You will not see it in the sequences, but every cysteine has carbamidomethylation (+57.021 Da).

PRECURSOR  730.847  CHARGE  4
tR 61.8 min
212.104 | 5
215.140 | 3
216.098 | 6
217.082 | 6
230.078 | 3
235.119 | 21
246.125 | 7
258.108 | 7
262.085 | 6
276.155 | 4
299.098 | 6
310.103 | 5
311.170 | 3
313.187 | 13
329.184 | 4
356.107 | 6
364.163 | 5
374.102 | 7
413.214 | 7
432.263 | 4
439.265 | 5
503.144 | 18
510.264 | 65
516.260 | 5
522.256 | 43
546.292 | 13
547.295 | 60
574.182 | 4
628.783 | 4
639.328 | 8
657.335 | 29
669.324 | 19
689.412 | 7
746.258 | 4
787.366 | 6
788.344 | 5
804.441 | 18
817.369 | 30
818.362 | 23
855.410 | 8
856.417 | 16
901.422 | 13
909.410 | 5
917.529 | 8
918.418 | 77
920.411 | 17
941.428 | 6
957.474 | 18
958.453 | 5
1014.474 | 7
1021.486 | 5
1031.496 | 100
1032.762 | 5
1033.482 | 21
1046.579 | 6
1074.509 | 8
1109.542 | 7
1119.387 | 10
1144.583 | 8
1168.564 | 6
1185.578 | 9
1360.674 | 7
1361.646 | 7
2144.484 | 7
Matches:
1) AIQEDM[+15.9949]ATDEEAKINTILTCFPHEK [90%]
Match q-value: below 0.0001; Order taken from the database: A1-Q3, E4-T16, E24-K25
Labelled peaks: 1031.496 (y8); 918.418 (y7); 510.264 (y4); 817.369 (y6); 657.335 (y5); 235.119 (internal PH); 313.187 (b3); 639.328 (y5-H2O); 1144.583 (y9); 413.214 (y3); 258.108 (internal QE); 1014.474 (y8-NH3); 216.098 (internal NT); 262.085 (internal TC); 217.082 (internal TD); 364.163 (internal PHE); 276.155 (y2); 329.184 (internal EAK); 311.170 (internal EAK-H2O); 215.140 (internal TI)

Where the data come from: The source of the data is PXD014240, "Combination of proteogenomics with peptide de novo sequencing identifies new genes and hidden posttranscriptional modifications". Biological source: Sordaria macrospora. The sample: strain: R19027 (wild type); genotype: wild type; genome: PRJNA391581; material: mycelium; time: 7 days; medium: BMM liquid medium; method: trypsin digestion, pH 8. Enzyme used for proteolysis: trypsin.